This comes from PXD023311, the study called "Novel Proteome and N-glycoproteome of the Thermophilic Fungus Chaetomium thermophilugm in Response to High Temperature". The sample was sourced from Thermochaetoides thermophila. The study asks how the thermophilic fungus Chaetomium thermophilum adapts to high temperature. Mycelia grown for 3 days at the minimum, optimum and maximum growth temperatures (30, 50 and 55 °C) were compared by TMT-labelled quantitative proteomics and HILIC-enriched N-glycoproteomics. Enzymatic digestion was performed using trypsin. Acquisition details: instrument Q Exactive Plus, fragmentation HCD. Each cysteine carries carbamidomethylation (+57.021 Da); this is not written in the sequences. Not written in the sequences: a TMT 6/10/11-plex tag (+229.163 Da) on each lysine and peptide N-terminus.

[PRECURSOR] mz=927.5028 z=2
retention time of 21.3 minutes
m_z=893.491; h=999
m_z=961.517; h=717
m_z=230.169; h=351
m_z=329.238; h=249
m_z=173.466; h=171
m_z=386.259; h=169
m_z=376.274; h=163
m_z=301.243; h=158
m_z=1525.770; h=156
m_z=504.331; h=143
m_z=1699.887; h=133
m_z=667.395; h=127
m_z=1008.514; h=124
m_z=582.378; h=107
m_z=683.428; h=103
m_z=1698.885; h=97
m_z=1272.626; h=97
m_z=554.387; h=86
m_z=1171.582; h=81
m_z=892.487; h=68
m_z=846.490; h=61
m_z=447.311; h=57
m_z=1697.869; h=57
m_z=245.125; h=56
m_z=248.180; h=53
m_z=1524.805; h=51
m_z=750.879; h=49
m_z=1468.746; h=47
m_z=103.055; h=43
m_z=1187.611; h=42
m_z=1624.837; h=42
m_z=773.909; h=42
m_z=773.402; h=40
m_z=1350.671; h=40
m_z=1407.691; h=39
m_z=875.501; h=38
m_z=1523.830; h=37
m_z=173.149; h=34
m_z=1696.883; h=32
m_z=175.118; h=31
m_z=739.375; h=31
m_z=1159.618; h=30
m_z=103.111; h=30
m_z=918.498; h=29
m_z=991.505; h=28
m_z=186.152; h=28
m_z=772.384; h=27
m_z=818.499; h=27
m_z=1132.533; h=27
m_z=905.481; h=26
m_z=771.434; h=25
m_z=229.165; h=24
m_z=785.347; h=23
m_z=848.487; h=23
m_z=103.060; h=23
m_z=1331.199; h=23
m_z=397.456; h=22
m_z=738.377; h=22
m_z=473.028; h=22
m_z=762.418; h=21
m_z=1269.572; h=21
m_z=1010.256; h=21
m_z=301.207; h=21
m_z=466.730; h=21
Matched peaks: {"y1 +K": 376.274, "y2 +A": 447.311, "y3 +G": 504.331, "y4 +Y": 667.395, "y6 +PE": 893.491, "y7 +D": 1008.514, "y8 +Y": 1171.582, "y9 +T": 1272.626, "y11 +PV": 1468.746, "y12 +G": 1525.770, "b1 +V": 329.238, "b2 +G": 386.259, "b4 +PV": 582.378, "b5 +T": 683.428, "b6 +Y": 846.490, "b7 +D": 961.517, "b9 +PE": 1187.611, "b10 +Y": 1350.671, "b11 +G": 1407.691, "a1": 301.243, "a4": 554.387, "a6": 818.499, "a9": 1159.618, "parent-H2O^2": 918.498, "whole tag": 230.169}
Call: VGPVTYDPEYGAK
Posterior probability: 0.99
Monoisotopic mass: 1852.9977 Da
Precursor error: -3.6 ppm
Taxon: Chaetomium thermophilum
Neutral mass: 1852.991 Da